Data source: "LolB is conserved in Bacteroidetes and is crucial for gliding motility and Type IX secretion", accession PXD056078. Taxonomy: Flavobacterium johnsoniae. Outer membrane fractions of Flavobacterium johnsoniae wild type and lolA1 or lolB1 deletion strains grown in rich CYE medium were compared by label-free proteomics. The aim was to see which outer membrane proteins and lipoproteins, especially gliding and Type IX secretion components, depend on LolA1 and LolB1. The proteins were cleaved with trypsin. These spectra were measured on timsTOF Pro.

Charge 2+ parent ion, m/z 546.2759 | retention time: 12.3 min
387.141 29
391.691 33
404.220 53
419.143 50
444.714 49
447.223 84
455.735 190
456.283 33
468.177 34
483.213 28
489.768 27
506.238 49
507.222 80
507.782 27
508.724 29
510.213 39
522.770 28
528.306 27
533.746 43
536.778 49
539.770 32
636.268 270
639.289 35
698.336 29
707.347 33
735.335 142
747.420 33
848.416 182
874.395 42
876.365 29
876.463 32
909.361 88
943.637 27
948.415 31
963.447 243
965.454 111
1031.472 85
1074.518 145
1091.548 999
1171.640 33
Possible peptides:
1) KDLVEEC[Carbamidomethyl]AK [0.99]
Cleavages seen: 6 of 8 | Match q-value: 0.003 | Organism: Flavobacterium johnsoniae
Ion assignments: 456.283: b4, 507.222: y4, 636.268: y5, 735.335: y6, 848.416: y7, 874.395: b7, 963.447: y8, 1091.548: parent